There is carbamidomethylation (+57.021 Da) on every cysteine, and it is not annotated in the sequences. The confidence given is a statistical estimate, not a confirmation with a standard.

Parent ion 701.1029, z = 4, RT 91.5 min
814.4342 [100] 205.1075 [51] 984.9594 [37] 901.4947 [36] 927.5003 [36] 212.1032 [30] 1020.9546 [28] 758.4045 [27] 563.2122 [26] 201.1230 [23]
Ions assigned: 814.4342 = y6 | 927.5003 = y7 +I | 758.4045 = b8 | 201.1230 = SI internal | 212.1032 = PN internal
First choice: SKGDAVSIQLPNGESDFEILDIYYK
Assignment confidence: about even, 60%
Next best: none of these, about even, 40%

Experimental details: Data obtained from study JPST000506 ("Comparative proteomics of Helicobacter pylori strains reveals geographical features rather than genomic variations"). Conditions of this sample: organism: Helicobacter pylori. enzyme=trypsin.